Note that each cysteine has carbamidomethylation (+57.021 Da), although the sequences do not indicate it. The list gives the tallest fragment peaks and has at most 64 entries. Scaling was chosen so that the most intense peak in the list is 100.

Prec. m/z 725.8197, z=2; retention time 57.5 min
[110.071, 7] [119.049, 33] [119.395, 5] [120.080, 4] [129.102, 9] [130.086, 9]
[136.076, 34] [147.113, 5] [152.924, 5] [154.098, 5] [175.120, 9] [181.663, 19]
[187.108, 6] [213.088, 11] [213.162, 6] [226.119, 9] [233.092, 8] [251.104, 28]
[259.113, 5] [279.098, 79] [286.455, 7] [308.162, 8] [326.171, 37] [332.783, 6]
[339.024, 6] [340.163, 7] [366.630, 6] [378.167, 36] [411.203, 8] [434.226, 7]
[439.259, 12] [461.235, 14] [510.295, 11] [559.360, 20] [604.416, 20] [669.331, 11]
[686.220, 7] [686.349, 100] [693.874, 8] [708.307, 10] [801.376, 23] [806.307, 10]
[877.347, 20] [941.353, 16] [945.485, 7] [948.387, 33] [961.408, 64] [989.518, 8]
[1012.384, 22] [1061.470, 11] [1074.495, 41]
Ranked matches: {"DPLLAATGDDM[Oxidation]CR": "90%"}
PTMs: oxidation on M11
Theoretical neutral mass: 1449.6228 Da
Precursor mass error: +1.4 ppm
Explained intensity: 21%
Cleavages seen: 5 of 12
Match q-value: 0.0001
Protein's organism: Mycobacterium tuberculosis
Residues the ladder does not order: D1-P2, A6-C12
Labelled peaks: 175.120 -> y1, 213.088 -> b2, 308.162 -> b3-H2O, 326.171 -> b3, 439.259 -> b4, 510.295 -> b5, 877.347 -> y8-CH4SO, 941.353 -> y8, 948.387 -> y9-CH4SO, 1012.384 -> y9, 1061.470 -> y10-CH4SO
Apparently also in the isolation window: YDVLCDPQNAEK (2+), giving 147.113 -> y1, 279.098 -> b2, 378.167 -> b3, 461.235 -> y4, 686.349 -> y6, 801.376 -> y7, 961.408 -> y8, 1074.495 -> y9

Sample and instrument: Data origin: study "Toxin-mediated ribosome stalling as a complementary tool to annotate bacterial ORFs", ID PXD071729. Organism(s): Mycobacterium tuberculosis H37Rv. The proteins were cleaved with trypsin. The instrument used was Orbitrap Eclipse.